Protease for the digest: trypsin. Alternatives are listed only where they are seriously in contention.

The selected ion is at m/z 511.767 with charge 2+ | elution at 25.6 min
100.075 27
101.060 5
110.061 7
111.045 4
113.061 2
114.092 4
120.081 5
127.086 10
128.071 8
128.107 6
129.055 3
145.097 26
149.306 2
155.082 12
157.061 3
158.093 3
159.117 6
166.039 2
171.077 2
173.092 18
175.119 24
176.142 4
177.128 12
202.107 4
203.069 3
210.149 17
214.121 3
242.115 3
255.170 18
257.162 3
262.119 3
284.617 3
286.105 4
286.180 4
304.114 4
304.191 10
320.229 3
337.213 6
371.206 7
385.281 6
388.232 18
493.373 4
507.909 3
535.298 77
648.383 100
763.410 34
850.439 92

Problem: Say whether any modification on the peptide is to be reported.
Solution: No.

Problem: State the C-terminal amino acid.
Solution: Arginine (R)

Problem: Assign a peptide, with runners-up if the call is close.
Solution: ATSDLFNVR
Confidence: 0.99

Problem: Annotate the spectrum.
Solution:
| m/z | ion |
|---|---|
| 175.12 | y1 |
| 388.23 | y3 |
| 535.30 | y4 |
| 648.38 | y5 |
| 763.41 | y6 |
| 850.44 | y7 |
| 173.09 | b2 |
| 158.09 | y1-NH3 |
| 257.16 | y2-NH3 |
| 371.21 | y3-NH3 |
| 155.08 | b2-H2O |
| 242.12 | b3-H2O |
| 145.10 | a2 |
| 214.12 | int. NV |
| 262.12 | int. FN |
| 286.11 | int. TSD-H2O |
| 304.11 | int. TSD |
| 120.08 | immonium F |

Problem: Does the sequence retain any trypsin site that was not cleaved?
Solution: No site was missed.

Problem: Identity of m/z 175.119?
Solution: m/z 175.119 = y1; the last residue (R), charge 1+.